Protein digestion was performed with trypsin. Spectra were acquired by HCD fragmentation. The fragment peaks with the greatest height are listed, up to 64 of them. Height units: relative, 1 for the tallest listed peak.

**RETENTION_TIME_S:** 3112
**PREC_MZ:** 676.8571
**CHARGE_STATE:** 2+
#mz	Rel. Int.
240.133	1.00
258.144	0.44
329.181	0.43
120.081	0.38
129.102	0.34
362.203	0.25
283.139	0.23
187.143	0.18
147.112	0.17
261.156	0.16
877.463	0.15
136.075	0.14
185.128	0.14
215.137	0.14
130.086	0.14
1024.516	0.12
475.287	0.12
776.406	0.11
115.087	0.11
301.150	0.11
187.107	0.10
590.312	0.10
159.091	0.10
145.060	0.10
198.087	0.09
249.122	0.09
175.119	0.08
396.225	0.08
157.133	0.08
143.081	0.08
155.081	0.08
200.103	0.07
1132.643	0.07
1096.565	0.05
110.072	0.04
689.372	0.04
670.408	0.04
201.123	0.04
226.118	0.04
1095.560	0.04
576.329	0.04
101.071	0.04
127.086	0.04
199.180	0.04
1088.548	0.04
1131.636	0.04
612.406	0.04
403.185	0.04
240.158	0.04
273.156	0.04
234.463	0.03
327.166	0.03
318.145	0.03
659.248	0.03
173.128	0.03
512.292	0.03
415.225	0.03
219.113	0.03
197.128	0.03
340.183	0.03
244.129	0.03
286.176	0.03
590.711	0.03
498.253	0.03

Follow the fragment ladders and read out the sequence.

The precursor at m/z 676.8571, charge 2+, has a neutral mass of 1351.700 Da.

y series | from C-terminus | start H2O + H+ (19.018):
y1 147.112: +128.094 = K
y2 261.156: +114.044 = N
y3 362.203: +101.047 = T
y4 475.287: +113.084 = L/I
y5 590.312: +115.025 = D
y6 689.372: +99.060 = V
y7 776.406: +87.034 = S
y8 877.463: +101.057 = T
y9 1024.516: +147.053 = F
y10 1095.560: +71.044 = A
MH+ minus the last y ion: 257.15 = a gap that fits E + K, or R + T (order open)

b series (read from the N-terminus; start 1.007, a proton):
b 145.060: +144.053 = a gap that fits G + S (order open)
b 258.144: +113.084 = L/I
b 329.181: +71.037 = A

Reading, N- to C-terminus: [gap 144.053]LAFTSVDLTNK (unresolved stretches are given as masses). I and L are not distinguished.

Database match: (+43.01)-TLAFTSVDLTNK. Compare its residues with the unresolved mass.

- (+43.01)-T: calculated 144.053, observed 144.053
The peptide's calculated mass is 1351.698 Da.

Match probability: 0.99
Ions assigned: 147.112 = y(1), 261.156 = y(2), 362.203 = y(3), 475.287 = y(4), 590.312 = y(5), 689.372 = y(6), 776.406 = y(7), 877.463 = y(8), 1024.516 = y(9), 1095.560 = y(10), 145.060 = b(1), 258.144 = b(2), 329.181 = b(3), 129.102 = y(1)-H2O, 130.086 = y(1)-NH3, 244.129 = y(2)-NH3, 240.133 = b(2)-H2O, 157.133 = int. LA-CO, 185.128 = int. LA, 187.107 = int. SV, 187.143 = int. LT-CO, 197.128 = int. LT-H2O, 215.137 = int. LT, 219.113 = int. AF, 249.122 = int. FT, 120.081 = imm(F), 1096.565 = y(10) iso1